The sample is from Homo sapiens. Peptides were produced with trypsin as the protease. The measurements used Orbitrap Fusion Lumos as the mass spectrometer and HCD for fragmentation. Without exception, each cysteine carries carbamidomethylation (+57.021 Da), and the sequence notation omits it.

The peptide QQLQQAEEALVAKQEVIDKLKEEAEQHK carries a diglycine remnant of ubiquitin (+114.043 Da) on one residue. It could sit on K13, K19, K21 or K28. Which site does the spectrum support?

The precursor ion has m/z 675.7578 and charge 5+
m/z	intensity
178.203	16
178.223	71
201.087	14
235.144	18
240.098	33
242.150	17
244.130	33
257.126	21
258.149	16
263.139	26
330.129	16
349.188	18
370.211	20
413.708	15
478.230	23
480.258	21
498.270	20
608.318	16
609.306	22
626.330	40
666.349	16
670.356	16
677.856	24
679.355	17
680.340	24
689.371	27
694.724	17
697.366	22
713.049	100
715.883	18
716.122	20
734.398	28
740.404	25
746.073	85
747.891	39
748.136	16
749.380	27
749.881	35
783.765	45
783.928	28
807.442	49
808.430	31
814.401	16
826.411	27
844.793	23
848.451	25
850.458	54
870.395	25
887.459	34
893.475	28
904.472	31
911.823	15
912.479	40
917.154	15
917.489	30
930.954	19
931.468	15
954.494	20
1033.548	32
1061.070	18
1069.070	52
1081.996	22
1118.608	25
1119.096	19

Evidence: y12 2+ at 734.398, y13 2+ at 783.928 and y15 2+ at 912.479. Fits K13. Does not fit K19. A modification at K13 accounts for y12 2+ at 734.398, y13 2+ at 783.928 and y15 2+ at 912.479, whereas one at K21 does not. Localization to K13 is in line with y12 2+ at 734.398, y13 2+ at 783.928 and y15 2+ at 912.479; localization to K28 is not. It is on K13, making the peptide QQLQQAEEALVAK(gg)QEVIDKLKEEAEQHK.

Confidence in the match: 99%
Ion assignments: internal AE (201.087) | b2-NH3 (240.098) | internal QL (242.150) | internal DK (244.130) | b2 (257.126) | internal AEE (330.129) | b3 (370.211) | b4-H2O (480.258) | b4 (498.270) | b5-H2O (608.318) | b5-NH3 (609.306) | b5 (626.330) | y11 2+ (677.856) | b6-H2O (679.355) | b6-NH3 (680.340) | y16 3+ (689.371) | b6 (697.366) | y17 3+ (713.049) | y12 2+ (734.398) | y18 3+ (746.073) | y19 3+ (783.765) | y13 2+ (783.928) | y20 3+ (807.442) | b7 (826.411) | y14 2+ (848.451) | y21 3+ (850.458) | y7 (870.395) | y22 3+ (893.475) | y15 2+ (912.479) | y23 3+ (917.154) | y23 3+ isotope (917.489) | b16 2+ (954.494) | y16 2+ (1033.548) | y17 2+ (1069.070) | y18 2+ (1118.608)